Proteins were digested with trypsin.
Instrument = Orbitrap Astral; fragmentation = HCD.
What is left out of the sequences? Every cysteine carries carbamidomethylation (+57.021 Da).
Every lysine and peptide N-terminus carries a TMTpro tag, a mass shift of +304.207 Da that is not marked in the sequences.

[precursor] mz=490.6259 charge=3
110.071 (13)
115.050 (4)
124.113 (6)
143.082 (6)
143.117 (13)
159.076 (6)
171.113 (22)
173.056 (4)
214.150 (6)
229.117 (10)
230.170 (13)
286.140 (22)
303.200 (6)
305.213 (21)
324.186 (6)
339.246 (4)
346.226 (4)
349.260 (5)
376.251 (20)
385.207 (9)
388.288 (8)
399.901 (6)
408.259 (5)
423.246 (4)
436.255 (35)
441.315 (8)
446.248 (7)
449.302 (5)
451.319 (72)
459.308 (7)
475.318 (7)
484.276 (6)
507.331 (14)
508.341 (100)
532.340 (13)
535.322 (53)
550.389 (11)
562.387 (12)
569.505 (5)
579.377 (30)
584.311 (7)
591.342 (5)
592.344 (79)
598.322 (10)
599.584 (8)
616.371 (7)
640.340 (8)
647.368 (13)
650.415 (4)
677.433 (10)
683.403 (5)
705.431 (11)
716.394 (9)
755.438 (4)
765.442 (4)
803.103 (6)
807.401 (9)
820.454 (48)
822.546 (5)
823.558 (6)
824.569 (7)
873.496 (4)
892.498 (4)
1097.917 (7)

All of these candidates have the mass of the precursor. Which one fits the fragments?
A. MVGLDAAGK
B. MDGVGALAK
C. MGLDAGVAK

A, which is MVGLDAAGK. Per candidate, the matched b and y ions number 10 for A, 2 for B and 2 for C.

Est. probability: 99%
Peak identities:
m/z 143.08: internal-AA
m/z 143.12: internal-GL-CO
m/z 171.11: internal-GL
m/z 229.12: internal-LD
m/z 286.14: internal-GLD
m/z 305.21: tag ion
m/z 385.21: internal-VGLD
m/z 408.26: a1
m/z 436.26: b1
m/z 451.32: y1
m/z 507.33: a2
m/z 508.34: y2
m/z 535.32: b2
m/z 579.38: y3
m/z 592.34: b3
m/z 650.42: y4
m/z 677.43: a4
m/z 705.43: b4
m/z 765.44: y5
m/z 820.45: b5